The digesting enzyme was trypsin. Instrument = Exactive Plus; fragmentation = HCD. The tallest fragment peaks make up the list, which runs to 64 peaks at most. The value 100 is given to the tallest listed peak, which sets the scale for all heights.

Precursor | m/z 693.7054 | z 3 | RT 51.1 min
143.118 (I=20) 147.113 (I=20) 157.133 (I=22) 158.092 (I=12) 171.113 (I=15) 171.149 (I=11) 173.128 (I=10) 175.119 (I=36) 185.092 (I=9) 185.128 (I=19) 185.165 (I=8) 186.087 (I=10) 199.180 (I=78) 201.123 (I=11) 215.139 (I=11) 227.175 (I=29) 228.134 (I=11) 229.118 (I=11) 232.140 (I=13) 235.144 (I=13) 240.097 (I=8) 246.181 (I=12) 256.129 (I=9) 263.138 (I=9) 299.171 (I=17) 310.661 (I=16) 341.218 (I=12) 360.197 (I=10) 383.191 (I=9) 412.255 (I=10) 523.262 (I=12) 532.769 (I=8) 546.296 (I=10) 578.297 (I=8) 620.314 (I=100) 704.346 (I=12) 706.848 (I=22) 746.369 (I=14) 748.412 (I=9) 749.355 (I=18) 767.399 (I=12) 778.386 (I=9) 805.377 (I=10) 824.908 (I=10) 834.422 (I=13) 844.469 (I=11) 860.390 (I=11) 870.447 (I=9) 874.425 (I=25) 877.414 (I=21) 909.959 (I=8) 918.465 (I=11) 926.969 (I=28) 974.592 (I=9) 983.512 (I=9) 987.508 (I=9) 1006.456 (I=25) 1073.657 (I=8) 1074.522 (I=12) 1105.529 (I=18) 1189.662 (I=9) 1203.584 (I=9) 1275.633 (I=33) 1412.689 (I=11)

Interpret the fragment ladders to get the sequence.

Precursor m/z 693.7054 at 3+ works out to 2078.094 Da neutral mass.

The y series goes from the C-terminus, and its starting value is water plus a proton (19.018):
y1 175.119: +156.101 = R
y2 232.140: +57.021 = G
y3 360.197: +128.057 = Q
y4 523.262: +163.065 = Y
y5 620.314: +97.052 = P
y6 749.355: +129.041 = E
y7 877.414: +128.059 = Q
y8 1006.456: +129.042 = E
y9 1105.529: +99.073 = V
y11 1275.633: +170.104 = a gap that could be A + V, or G + L/I
y12 1412.689: +137.056 = H
Step from the final y ion to the whole peptide (MH+): 666.41 = an unassigned stretch

b ions, from the N-terminus, starting at a proton (1.007):
b2 227.175: +226.168 = a mass that would fit L/I + L/I
b3 341.218: +114.043 = N
b4 412.255: +71.037 = A

The complement of y 1412.689 lies 255.16 from b 412.255: a gap that could be R + V

From these steps alone: [226.168]NA[255.16]H[170.104]VEQEPYQGR.

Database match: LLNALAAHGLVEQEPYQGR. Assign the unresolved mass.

- LL: calculated 226.168, observed 226.168
- LAA: calculated 255.158, observed 255.16
- GL: calculated 170.106, observed 170.104
Total: 2078.091 Da calculated, 2078.094 Da from the precursor.

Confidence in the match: confident, 99%
Fragment matches: {"GL-CO internal": 143.118, "AL-CO internal": 157.133, "y1-NH3": 158.092, "GL internal": 171.113, "y1": 175.119, "AL internal": 185.128, "NA internal": 186.087, "a2": 199.180, "VE-CO internal": 201.123, "b2": 227.175, "LN internal": 228.134, "VE internal": 229.118, "y2": 232.140, "LNA internal": 299.171, "y5²⁺": 310.661, "b3": 341.218, "y3": 360.197, "b4": 412.255, "y4": 523.262, "y5": 620.314, "y12²⁺": 706.848, "y6": 749.355, "y15²⁺": 834.422, "b9-NH3": 844.469, "y7-NH3": 860.390, "y7": 877.414, "y17²⁺": 926.969, "y18²⁺": 983.512, "y8": 1006.456, "y9": 1105.529, "y11": 1275.633, "y12": 1412.689}